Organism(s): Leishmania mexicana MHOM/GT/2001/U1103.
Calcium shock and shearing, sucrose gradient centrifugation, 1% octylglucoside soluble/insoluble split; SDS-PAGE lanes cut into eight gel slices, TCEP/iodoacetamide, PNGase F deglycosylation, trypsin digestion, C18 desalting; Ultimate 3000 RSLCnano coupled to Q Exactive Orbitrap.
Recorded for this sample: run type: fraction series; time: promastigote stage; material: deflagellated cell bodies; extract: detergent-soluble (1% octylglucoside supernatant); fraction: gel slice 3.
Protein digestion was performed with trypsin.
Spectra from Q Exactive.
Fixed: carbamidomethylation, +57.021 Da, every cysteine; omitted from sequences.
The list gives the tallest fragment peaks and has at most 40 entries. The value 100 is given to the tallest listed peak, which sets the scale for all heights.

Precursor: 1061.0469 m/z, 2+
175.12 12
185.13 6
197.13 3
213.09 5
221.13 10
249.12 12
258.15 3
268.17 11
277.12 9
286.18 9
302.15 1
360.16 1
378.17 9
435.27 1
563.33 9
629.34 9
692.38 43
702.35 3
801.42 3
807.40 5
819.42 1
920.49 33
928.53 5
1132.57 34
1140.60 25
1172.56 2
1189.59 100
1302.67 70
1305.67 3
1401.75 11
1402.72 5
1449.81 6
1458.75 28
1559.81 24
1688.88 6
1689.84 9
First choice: LATFETGVLGPDLDEQLFR [confident, 99%]
Elemental formula: C96H149N23O31
Theoretical neutral mass: 2120.0790 Da
Explained intensity: 86%
Bond coverage: 14 of 18
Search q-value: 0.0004
From protein: Alkylglycerone-phosphate synthase (LMXM_29_0120, E9B0D7)
Location: 207-225
Organism: Leishmania mexicana
Interpreted peaks: 175.12 -> y1 | 435.27 -> y3 | 563.33 -> y4 | 692.38 -> y5 | 807.40 -> y6 | 920.49 -> y7 | 1132.57 -> y9 | 1189.59 -> y10 | 1302.67 -> y11 | 1401.75 -> y12 | 1458.75 -> y13 | 1559.81 -> y14 | 185.13 -> b2 | 286.18 -> b3 | 819.42 -> b8 | 1172.56 -> y10-NH3 | 268.17 -> b3-H2O | 702.35 -> b7-H2O | 801.42 -> b8-H2O | 213.09 -> int(PD) | 221.13 -> int(TF-CO) | 249.12 -> int(TF) | 258.15 -> int(TGV) | 277.12 -> int(FE) | 360.16 -> int(TFE-H2O) | 378.17 -> int(TFE)